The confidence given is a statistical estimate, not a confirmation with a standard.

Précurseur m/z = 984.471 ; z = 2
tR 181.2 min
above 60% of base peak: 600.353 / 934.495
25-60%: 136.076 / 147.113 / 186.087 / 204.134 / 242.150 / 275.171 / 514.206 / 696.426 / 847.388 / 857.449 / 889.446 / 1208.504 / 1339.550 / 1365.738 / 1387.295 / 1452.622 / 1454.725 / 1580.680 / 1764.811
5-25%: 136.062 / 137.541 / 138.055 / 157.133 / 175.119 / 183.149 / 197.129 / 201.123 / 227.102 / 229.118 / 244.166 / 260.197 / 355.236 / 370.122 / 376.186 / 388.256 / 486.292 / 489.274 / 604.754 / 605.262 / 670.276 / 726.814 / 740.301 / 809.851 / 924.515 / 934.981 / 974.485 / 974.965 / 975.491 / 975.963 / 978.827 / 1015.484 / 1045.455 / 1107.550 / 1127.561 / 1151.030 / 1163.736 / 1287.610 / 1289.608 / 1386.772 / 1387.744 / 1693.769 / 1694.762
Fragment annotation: 147.11 y1; 204.13 y2; 275.17 y3; 388.26 y4; 1454.73 y13; 514.21 b4; 740.30 b6; 1208.50 b10; 604.75 b10++; 1339.55 b11; 670.28 b11++; 1452.62 b12; 726.81 b12++; 1580.68 b13; 1693.77 b14; 847.39 b14++; 1764.81 b15; 975.96 precursor-NH3++; 227.10 int. PE; 242.15 int. LQ; 355.24 int. LQL; 136.08 immonium Y; 1694.76 b14 isotope
Suggested sequence: C[+39.9949]VRDPETGFYMLQLAGK
Estimated probability: 0.70
Measured neutral mass: 1966.927 Da

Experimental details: The specimen is from Mus musculus. Conditions of this sample: material: primary hepatocytes; genotype: liver-specific Cluh knockout. Proteins were digested with trypsin. The spectra come from Q Exactive, and fragmentation was by HCD.